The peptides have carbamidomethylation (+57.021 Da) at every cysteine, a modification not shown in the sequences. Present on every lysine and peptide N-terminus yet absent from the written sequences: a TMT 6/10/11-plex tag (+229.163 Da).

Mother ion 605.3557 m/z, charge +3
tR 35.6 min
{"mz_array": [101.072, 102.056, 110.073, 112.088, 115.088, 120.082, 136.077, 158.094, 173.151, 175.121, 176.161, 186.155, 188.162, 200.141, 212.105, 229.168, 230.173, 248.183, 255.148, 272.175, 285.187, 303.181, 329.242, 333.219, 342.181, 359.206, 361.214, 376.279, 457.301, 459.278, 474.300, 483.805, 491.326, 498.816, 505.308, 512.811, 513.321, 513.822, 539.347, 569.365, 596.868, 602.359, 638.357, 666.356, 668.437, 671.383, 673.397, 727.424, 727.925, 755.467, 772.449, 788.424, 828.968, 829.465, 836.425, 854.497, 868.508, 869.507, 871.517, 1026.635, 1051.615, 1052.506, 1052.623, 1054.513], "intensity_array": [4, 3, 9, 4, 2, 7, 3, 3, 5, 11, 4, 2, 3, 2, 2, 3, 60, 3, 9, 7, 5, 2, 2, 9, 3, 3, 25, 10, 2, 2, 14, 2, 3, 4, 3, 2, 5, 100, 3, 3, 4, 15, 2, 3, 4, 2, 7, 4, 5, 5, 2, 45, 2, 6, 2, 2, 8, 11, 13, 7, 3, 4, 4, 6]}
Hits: {"MLQADPNKVSPR": "99%"}
Elemental formula: C73[13C]8H138N20[15N]2O22S
Theoretical neutral mass: 1813.0286 Da
Mass error: +9.2 ppm
Share of listed intensity explained: 68%
Cleavages seen: 8 of 11
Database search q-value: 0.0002
Protein match: RNA-splicing ligase RtcB homolog (Rtcb, Q99LF4)
Protein positions: 199-210
Neutral mass: 1813.045 Da
Fragment ions: y1 (175.121); y2 (272.175); y3 (359.206); y7 (1026.635); y7^2 (513.822); y11^2 (727.424); b1 (361.214); b2 (474.300); b3 (602.359); b4 (673.397); b5 (788.424); y1-NH3 (158.094); y2-NH3 (255.148); y3-NH3 (342.181); y7-NH3^2 (505.308); a1 (333.219); internal PN (212.105); internal PNK (569.365); internal PNKV (668.437); internal PNKVS (755.467); Q immonium (101.072); R-NH3 immonium (112.088); intact tag (230.173); y11^2 iso1 (727.925)

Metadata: Conditions of this sample: organism: Mus musculus; material: skin; treatment: vehicle (propylene glycol, ethanol, water); time: 1 week; fraction: 4. The digest was prepared with trypsin. MS/MS on Q Exactive, fragmentation by HCD.